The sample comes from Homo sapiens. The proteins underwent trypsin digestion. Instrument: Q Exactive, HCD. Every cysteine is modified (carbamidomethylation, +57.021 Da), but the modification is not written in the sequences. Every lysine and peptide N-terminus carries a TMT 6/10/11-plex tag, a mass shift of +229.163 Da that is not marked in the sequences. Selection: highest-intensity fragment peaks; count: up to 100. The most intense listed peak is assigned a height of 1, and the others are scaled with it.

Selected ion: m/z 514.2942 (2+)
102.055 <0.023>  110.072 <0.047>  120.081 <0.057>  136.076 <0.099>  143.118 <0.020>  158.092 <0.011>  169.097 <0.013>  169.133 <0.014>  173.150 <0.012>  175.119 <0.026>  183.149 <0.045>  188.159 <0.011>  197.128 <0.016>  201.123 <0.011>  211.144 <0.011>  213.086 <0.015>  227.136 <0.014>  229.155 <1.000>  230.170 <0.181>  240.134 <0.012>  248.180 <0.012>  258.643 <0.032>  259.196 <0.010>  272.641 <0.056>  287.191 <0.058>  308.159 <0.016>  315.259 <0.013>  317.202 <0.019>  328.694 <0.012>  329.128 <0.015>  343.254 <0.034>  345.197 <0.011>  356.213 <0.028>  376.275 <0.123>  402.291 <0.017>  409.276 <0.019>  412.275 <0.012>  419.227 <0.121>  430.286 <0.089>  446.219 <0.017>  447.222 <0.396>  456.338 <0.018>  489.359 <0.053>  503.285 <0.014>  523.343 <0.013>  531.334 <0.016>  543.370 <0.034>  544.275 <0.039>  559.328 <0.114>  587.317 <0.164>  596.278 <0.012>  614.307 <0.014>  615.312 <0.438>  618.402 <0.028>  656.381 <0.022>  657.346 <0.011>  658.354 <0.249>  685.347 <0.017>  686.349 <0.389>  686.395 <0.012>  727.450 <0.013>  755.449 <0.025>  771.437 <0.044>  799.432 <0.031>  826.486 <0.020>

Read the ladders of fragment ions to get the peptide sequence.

Precursor: m/z 514.2942; charge: 2+; neutral mass: 1026.574 Da.

Reading the b ions from the N-terminus, with a proton (1.007) as the start:
b1 287.191: +286.184 = G with the terminal +229.16
b2 447.222: +160.031 = C(+57.02)
b3 544.275: +97.053 = P
b4 615.312: +71.037 = A
b5 686.349: +71.037 = A
b6 799.432: +113.083 = L/I
Last b ion to whole peptide (MH+, less water): 210.14 = maybe L/I + P; order not shown

These steps get as far as GCPAAL<gap 210.14>, leaving the gaps open. Any L could be I.

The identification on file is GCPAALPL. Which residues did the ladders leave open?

PL accounts for the 210.14 gap (calc. 210.137).
The peptide's calculated mass is 1026.573 Da.

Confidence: 98%
Fragment matches: int. PA 169.10, y2-H2O 211.14, y2 229.16, tag ion 230.17, int. PAA 240.13, a1 259.20, b1 287.19, int. CPA 329.13, a2 419.23, b2 447.22, b3 544.28, a4 587.32, b4 615.31, a5 658.35, b5 686.35, a6 771.44, b6 799.43